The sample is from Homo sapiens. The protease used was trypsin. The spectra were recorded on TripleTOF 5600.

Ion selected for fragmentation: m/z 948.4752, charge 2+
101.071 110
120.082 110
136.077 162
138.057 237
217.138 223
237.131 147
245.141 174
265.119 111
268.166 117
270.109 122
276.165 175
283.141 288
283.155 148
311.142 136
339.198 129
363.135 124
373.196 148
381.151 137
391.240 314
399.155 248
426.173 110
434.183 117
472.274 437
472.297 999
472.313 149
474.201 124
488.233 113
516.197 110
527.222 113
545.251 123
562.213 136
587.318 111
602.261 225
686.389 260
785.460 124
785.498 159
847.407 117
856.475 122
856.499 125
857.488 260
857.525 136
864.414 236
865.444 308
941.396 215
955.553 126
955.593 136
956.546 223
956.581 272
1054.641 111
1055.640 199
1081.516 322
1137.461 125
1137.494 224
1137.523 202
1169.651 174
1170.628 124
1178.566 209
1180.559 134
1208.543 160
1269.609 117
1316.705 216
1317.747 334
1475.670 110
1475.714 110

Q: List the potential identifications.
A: EGETYFDVVAVVDPVTR 99%

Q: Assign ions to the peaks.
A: 276.165 = y2+, 472.297 = y4+, 587.318 = y5+, 686.389 = y6+, 785.460 = y7+, 856.499 = y8+, 955.553 = y9+, 1054.641 = y10+, 1169.651 = y11+, 1316.705 = y12+, 941.396 = b8+, 399.155 = b4-H2O+, 562.213 = b5-H2O+, 527.222 = internal-TYFD, 120.082 = Imm-F, 136.077 = Imm-Y

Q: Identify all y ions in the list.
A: y2, y4, y5, y6, y7, y8, y9, y10, y11 and y12.

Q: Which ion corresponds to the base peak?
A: You are looking at y4+ at m/z 472.297, which corresponds to the last 4 residues (PVTR), charge 1+.